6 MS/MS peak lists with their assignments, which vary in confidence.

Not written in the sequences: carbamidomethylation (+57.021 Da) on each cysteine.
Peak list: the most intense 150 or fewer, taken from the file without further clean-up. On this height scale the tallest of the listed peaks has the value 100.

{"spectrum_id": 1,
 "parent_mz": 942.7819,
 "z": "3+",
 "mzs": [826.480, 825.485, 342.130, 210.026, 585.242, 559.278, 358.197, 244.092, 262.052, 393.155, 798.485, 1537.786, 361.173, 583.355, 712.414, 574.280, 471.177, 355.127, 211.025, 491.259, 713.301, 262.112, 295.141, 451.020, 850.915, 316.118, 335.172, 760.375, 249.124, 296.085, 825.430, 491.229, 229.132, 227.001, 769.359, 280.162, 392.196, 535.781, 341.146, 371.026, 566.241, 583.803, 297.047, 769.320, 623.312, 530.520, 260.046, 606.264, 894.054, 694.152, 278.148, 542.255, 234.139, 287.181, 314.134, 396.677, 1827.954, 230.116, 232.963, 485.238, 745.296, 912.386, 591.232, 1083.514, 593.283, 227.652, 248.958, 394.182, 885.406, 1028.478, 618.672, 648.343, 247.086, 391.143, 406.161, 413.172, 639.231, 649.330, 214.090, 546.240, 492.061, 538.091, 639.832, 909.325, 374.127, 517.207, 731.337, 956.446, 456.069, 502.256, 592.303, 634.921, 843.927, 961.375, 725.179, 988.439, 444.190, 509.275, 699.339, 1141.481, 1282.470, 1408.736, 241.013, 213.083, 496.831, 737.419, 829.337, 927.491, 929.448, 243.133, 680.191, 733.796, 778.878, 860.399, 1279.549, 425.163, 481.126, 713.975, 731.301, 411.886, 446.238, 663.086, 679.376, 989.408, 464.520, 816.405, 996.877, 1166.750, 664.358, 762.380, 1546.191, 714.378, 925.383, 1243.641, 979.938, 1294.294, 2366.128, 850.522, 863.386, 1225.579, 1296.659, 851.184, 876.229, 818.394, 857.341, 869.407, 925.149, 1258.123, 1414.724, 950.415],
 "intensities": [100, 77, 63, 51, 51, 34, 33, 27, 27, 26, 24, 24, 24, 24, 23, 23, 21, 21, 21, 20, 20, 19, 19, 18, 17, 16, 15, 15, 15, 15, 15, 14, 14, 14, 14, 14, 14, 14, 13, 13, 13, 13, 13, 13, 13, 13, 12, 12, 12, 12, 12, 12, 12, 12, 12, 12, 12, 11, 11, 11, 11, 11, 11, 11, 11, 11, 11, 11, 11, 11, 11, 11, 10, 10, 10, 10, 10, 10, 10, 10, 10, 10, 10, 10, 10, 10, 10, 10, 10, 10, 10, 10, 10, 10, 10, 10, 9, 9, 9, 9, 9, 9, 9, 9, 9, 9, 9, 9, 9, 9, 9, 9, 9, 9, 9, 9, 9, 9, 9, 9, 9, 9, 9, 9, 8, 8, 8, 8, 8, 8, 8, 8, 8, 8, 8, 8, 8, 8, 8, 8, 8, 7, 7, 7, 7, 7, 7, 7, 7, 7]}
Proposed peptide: RIAIEEIPDEELEFEENPNPTVEN
P(correct): 90%
Lower-ranked matches: none found
Annotated peaks: 244.092 is y2-H2O, 361.173 is y3, 542.255 is y5-NH3, 559.278 is y5, 583.355 is b5, 583.803 is b10++, 712.414 is b6, 760.375 is b13-H2O++, 825.485 is b7, 1408.736 is b12, 1537.786 is b13

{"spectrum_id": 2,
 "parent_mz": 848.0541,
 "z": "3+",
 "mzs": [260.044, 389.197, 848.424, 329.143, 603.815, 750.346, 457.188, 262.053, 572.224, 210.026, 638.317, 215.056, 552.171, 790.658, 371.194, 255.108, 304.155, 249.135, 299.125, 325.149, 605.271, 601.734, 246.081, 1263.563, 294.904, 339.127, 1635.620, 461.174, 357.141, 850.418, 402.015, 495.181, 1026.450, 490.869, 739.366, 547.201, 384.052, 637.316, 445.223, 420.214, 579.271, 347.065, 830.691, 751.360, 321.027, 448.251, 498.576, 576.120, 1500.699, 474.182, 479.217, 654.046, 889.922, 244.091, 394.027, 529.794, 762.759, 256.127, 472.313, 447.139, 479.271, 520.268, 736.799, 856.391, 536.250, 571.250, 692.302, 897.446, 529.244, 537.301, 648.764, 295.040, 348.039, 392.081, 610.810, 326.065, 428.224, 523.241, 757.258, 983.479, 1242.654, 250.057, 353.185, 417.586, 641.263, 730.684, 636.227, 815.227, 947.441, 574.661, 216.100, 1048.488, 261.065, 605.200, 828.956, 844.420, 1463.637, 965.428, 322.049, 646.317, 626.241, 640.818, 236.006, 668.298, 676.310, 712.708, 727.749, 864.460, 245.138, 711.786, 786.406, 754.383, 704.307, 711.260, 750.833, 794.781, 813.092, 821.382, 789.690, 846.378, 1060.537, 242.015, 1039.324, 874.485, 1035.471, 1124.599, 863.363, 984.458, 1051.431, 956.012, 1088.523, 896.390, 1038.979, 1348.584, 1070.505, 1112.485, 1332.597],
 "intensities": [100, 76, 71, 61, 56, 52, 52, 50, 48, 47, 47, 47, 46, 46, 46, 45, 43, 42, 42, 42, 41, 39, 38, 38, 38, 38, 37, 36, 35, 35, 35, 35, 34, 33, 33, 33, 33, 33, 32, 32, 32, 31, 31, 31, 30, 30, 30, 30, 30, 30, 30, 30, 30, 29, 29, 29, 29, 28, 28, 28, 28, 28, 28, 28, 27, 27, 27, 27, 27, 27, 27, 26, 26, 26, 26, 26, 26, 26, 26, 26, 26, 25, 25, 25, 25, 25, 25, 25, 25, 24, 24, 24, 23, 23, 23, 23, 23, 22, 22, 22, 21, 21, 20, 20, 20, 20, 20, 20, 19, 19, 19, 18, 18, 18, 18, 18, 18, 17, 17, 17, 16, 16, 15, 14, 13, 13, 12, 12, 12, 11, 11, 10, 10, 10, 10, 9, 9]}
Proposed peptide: NEAQESSPSLPASSSSSTSASASASSK
P(correct): 90%
Lower-ranked matches: none found
Annotated peaks: 216.100 is a2, 244.091 is b2, 304.155 is y3-NH3, 389.197 is y9-H2O++, 572.224 is b5, 579.271 is y13++, 637.316 is y7, 641.263 is b6-H2O, 750.346 is y17++, 850.418 is y19++, 889.922 is y20-H2O++, 983.479 is y11, 1026.450 is b10-NH3, 1070.505 is y12

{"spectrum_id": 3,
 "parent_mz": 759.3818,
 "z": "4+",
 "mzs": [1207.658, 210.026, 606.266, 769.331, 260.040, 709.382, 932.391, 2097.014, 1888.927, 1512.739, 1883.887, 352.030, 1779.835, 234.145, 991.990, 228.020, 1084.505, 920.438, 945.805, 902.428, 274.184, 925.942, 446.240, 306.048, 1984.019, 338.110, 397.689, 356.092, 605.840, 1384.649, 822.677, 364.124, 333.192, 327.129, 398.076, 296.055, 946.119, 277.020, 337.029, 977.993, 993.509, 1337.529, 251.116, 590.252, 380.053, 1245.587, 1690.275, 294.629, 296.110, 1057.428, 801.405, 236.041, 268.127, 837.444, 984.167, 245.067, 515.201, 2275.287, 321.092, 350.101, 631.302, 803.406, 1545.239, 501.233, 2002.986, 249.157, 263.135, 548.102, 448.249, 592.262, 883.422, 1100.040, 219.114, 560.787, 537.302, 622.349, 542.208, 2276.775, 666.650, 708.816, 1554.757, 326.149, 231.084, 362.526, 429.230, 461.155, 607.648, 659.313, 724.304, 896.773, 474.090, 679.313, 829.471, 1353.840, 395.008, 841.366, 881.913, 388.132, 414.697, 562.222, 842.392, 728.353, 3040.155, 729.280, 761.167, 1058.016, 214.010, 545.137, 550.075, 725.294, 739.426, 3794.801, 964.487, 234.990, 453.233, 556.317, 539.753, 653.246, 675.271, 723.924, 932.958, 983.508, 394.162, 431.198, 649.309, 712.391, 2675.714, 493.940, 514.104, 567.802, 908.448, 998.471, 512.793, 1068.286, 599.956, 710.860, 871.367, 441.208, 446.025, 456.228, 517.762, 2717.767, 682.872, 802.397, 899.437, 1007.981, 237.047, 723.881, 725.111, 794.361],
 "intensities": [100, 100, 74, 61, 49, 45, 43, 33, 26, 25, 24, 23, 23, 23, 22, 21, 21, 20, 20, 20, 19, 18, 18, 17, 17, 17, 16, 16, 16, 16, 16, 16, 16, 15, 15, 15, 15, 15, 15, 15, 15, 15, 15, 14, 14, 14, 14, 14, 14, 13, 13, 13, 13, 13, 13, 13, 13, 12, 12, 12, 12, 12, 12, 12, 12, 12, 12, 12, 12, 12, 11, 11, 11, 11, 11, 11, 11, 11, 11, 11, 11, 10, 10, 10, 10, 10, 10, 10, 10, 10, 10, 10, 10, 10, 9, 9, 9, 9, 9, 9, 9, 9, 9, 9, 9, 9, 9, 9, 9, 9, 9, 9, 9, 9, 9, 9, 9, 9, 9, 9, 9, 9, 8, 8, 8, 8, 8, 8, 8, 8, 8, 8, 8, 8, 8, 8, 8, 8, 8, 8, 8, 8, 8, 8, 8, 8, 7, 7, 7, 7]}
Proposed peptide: SLIDGTRELESQDRPDAVNTQSQFISK
P(correct): 90%
Lower-ranked matches: none found
Annotated peaks: 234.145 is y2, 429.230 is b4, 517.762 is y9-H2O++, 567.802 is y10-NH3++, 622.349 is y5, 709.382 is y6, 837.444 is y7, 896.773 is b24+++, 908.448 is y16-H2O++, 991.990 is b18++, 1883.887 is b17, 2097.014 is b19

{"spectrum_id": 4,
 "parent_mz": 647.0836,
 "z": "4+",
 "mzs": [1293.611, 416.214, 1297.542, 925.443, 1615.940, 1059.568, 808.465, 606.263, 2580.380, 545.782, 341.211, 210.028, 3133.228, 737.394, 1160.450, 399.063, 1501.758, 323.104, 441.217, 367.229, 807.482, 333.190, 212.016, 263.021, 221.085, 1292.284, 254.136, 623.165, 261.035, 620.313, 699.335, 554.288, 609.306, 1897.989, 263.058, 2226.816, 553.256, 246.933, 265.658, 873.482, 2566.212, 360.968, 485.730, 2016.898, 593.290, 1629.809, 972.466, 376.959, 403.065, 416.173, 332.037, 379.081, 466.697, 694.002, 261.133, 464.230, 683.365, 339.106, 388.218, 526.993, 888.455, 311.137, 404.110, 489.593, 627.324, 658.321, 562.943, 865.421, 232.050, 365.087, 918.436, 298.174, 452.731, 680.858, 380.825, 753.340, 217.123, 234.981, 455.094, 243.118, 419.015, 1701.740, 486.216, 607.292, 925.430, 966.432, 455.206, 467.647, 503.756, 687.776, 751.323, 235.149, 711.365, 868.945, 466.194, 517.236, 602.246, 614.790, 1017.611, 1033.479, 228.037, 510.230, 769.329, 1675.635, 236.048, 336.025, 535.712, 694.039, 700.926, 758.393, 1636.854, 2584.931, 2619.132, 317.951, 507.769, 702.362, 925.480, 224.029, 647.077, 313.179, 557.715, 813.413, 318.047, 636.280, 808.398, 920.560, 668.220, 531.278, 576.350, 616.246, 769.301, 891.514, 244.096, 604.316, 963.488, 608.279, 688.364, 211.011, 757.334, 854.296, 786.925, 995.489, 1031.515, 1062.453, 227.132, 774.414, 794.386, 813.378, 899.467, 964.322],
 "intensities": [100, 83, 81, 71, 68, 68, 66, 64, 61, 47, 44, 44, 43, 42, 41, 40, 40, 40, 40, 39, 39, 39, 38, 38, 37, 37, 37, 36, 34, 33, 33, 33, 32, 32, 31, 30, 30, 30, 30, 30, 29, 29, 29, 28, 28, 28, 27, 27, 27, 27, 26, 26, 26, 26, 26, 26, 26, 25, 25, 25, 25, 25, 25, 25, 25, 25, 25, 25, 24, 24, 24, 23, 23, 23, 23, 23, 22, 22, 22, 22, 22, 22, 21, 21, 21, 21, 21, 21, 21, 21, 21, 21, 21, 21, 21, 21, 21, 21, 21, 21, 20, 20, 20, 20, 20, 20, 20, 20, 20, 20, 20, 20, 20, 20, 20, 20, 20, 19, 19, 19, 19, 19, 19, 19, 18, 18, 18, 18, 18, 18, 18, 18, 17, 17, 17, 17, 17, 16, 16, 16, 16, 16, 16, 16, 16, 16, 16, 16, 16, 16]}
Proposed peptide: KEITTSEEIAQVATISANGDSHVGK
P(correct): 60%
Lower-ranked matches: something unlisted (40%)
Annotated peaks: 593.290 is y12++, 607.292 is b11-NH3++, 620.313 is y13-NH3++, 647.077 is p++++, 699.335 is y7, 813.378 is y8, 918.436 is b8, 963.488 is y19++, 1031.515 is b9, 1501.758 is b14

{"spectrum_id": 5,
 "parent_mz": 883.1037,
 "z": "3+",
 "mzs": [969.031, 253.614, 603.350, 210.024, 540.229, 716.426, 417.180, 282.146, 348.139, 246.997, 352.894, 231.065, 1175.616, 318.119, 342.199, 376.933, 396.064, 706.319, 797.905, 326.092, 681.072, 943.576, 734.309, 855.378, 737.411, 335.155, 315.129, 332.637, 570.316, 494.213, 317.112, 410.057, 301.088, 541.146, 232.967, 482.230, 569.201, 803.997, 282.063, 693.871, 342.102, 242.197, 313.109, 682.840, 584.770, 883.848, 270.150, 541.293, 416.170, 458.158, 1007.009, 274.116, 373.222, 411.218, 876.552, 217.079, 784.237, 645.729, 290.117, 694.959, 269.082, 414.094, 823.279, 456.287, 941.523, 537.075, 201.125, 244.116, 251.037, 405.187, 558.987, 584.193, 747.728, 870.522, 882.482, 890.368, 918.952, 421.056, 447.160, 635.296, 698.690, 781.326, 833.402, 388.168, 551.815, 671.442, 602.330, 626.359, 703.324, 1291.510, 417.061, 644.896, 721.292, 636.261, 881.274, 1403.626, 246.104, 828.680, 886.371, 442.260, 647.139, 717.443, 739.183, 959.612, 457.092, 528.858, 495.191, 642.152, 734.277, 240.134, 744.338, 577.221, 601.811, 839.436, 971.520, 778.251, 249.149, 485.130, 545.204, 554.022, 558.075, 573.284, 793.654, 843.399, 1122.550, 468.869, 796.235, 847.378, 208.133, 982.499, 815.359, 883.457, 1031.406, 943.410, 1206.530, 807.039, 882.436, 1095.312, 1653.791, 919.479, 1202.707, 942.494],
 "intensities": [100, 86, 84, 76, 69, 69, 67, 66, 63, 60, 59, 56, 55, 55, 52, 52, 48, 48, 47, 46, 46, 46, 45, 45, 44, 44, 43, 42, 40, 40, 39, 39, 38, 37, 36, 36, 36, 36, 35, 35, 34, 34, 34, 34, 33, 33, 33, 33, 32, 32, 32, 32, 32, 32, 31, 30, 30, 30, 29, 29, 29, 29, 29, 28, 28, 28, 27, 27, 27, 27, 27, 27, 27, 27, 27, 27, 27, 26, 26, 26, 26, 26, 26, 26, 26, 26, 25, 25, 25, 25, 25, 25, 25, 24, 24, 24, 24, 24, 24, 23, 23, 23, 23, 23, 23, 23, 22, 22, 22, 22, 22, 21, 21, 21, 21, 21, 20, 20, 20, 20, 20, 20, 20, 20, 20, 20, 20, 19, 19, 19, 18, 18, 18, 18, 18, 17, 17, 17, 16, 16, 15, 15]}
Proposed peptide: DDSASSGIVDEVDLTEANILATGLNK
P(correct): 60%
Lower-ranked matches: something unlisted (40%)
Annotated peaks: 231.065 is b2, 458.158 is b5-H2O, 603.350 is y6, 716.426 is y7, 1403.626 is b14

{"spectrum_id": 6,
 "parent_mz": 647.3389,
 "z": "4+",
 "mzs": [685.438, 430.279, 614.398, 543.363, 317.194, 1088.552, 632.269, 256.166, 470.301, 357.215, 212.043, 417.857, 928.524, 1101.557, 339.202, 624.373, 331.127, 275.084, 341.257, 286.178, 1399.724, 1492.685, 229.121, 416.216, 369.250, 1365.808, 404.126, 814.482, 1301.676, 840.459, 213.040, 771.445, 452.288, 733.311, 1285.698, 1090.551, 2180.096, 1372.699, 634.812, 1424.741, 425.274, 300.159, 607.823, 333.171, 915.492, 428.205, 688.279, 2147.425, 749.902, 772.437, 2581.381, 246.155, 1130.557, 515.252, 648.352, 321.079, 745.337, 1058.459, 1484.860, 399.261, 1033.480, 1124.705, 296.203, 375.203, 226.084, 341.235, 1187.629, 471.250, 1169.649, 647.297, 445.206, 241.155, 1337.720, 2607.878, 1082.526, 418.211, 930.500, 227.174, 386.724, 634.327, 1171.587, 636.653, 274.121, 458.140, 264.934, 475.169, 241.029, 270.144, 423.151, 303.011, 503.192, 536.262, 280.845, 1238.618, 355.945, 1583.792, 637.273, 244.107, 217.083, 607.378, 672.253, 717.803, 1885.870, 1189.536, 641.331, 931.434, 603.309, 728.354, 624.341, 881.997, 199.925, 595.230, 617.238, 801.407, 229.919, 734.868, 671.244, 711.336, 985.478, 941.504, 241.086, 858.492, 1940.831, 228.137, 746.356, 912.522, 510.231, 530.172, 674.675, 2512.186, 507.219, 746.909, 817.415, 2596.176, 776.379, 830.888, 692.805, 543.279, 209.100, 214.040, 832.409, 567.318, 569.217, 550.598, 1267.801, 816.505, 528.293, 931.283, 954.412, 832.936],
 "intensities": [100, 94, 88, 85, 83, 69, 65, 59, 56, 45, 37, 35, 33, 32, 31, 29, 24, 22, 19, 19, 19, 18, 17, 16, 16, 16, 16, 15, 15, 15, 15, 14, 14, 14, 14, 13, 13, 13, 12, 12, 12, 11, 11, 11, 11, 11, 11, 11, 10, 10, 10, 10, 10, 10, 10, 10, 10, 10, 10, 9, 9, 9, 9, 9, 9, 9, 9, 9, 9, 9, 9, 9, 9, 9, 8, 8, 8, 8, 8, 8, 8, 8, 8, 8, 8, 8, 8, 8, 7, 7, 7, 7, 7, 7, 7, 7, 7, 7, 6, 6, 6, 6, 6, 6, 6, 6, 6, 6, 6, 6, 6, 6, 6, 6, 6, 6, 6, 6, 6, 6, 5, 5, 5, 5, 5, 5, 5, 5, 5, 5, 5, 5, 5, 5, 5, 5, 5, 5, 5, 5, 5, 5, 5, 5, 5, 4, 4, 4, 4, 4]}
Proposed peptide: LAALTPGFSGADIANVCNEAALIAAR
P(correct): 99%
Lower-ranked matches: none found
Annotated peaks: 246.155 is y2, 256.166 is b3, 286.178 is int ALT, 300.159 is int ADI, 317.194 is y3, 331.127 is int SGAD, 341.257 is a4, 357.215 is int AALT, 369.250 is b4, 404.126 is int CNE, 430.279 is y4, 452.288 is b5-H2O, 470.301 is b5, 503.192 is int VCNE, 536.262 is y10-NH3++, 543.363 is y5, 614.398 is y6, 624.373 is b7, 685.438 is y7, 771.445 is b8, 814.482 is y8, 840.459 is b9-H2O, 915.492 is b10, 928.524 is y9, 1088.552 is y10, 1101.557 is b12, 1187.629 is y11, 1285.698 is b14, 1301.676 is y12, 1372.699 is y13, 1399.724 is b15, 1583.792 is y15-NH3

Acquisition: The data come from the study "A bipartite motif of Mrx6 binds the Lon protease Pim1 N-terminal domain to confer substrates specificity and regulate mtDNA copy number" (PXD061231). Species: Saccharomyces cerevisiae. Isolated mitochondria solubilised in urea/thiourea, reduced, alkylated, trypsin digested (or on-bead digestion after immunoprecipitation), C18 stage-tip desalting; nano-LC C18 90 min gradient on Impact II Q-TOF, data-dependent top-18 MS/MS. Proteins were proteolysed with trypsin. Instrument for these spectra: impact II. Fragments with a clear isotope pattern were recalculated as singly charged ions.